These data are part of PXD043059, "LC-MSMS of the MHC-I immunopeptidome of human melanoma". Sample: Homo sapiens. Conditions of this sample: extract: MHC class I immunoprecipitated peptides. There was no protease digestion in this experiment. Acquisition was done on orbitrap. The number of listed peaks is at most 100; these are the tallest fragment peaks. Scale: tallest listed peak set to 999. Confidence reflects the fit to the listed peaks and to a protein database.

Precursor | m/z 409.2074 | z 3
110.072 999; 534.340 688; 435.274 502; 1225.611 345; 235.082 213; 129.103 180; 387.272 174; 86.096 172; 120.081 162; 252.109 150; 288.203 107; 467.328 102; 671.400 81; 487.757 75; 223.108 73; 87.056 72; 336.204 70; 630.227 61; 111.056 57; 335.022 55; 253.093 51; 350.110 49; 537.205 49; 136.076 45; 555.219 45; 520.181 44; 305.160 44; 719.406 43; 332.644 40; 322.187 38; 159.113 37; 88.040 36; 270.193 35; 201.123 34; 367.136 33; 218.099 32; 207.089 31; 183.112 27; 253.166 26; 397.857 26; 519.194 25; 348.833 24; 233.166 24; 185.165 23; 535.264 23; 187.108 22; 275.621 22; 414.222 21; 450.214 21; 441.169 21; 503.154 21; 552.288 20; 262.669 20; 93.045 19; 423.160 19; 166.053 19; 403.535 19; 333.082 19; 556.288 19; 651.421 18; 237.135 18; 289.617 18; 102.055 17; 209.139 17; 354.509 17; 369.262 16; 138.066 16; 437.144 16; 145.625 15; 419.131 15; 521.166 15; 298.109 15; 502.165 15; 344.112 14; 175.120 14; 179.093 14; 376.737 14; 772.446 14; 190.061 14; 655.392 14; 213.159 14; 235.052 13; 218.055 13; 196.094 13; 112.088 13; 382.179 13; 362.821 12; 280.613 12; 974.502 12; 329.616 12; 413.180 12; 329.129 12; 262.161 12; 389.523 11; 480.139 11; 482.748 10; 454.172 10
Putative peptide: NHDSTHVIRF
Certainty: 99%
Molecular formula: C53H80N18O16
Theoretical neutral mass: 1224.6000 Da
Precursor mass error: +0.3 ppm
Cleavages seen: 8 of 9
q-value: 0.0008
Observed mass: 1224.600 Da
Matched peaks: 322.19: y2 | 435.27: y3 | 534.34: y4 | 671.40: y5 | 336.20: y5^2+ | 772.45: y6 | 974.50: y8 | 487.76: y8^2+ | 556.29: y9^2+ | 252.11: b2 | 367.14: b3 | 454.17: b4 | 555.22: b5 | 305.16: y2-17 | 235.08: b2-17 | 350.11: b3-17 | 437.14: b4-17 | 537.21: b5-18 | 87.06: a1 | 403.54: p-17^3+ | 1225.61: p | 185.17: int VI-28 | 209.14: int HV-28 | 213.16: int VI | 237.14: int HV | 253.09: int HD | 270.19: int IR | 369.26: int VIR | 86.10: immonium L/I | 88.04: immonium D | 110.07: immonium H | 112.09: immonium R-17 | 120.08: immonium F